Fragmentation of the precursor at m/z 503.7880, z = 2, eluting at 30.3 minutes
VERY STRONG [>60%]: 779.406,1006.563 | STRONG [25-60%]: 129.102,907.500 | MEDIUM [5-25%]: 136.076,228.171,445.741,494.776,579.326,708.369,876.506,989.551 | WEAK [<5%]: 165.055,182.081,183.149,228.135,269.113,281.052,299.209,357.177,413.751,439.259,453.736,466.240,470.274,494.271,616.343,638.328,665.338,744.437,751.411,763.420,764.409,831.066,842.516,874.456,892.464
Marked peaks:
182.081  y1 +Y
466.240  y3 +RQ
579.326  y4 +L
708.369  y5 +E
779.406  y6 +A
907.500  y7 +K
228.171  b2 +VK
299.209  b3 +A
445.741  y7-NH3^2
1006.563  precursor
470.274  internal AELR
136.076  Y immonium
What it could be:
- VKAELRQY (0.99)
Precursor error: +0.7 ppm | Bonds covered: 6 of 7 | Residues whose order the peaks leave open: R6-Q7

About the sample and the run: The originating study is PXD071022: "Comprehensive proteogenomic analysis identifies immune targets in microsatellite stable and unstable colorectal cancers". Organism: Homo sapiens. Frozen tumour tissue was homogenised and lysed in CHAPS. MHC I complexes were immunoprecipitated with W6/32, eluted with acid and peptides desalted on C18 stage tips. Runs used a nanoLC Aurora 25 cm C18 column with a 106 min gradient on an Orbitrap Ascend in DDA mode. Recorded for this sample: material: primary tumor tissue (colon); clinical group: colorectal adenocarcinoma; extract: HLA class I peptides (W6/32 immunoprecipitation). Digestion protocol: none (no protease). Acquisition was done on Orbitrap Ascend.